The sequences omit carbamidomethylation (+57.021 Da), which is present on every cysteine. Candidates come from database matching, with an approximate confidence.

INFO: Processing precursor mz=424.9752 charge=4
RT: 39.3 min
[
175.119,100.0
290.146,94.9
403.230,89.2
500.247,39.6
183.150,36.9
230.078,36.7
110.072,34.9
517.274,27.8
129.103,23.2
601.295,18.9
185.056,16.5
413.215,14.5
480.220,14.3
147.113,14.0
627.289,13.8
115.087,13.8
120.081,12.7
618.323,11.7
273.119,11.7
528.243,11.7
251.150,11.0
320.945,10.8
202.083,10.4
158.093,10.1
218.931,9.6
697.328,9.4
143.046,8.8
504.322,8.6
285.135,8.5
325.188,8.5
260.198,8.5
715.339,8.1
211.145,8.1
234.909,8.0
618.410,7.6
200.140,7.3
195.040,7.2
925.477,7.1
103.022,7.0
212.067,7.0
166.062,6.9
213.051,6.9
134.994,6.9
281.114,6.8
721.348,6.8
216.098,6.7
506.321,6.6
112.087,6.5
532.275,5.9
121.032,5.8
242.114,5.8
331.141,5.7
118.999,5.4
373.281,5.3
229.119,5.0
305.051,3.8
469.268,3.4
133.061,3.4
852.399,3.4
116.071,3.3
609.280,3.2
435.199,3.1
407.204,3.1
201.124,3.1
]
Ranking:
1) DNIHFKPINTNLDR - 99%
PTMs: none
Formula: C74H117N23O23
Mass error: +1.4 ppm
Matched intensity: 70%
Source protein: Zinc finger protein 280B (ZNF280B, Q86YH2)
Observed mass: 1695.872 Da
Order not shown by the fragments: D1-N2, I3-H4, K6-N9
Fragment assignments: 110.072 [immonium H], 112.087 [immonium R-NH3], 120.081 [immonium F], 158.093 [y1-NH3], 175.119 [y1], 183.150 [internal PI-CO], 201.124 [internal LD-CO], 202.083 [a2], 211.145 [internal PI], 212.067 [b2-H2O], 213.051 [b2-NH3], 216.098 [internal NT], 229.119 [internal LD], 230.078 [b2], 251.150 [internal IH], 273.119 [y2-NH3], 285.135 [internal HF], 290.146 [y2], 325.188 [internal PIN], 403.230 [y3], 480.220 [b4], 500.247 [y4-NH3], 517.274 [y4], 601.295 [y5-NH3], 609.280 [b5-H2O], 618.323 [y5], 627.289 [b5], 715.339 [y6-NH3], 925.477 [y8-NH3]

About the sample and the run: Sampled organism(s): Homo sapiens. The digesting enzyme was trypsin. Dissociation method: HCD.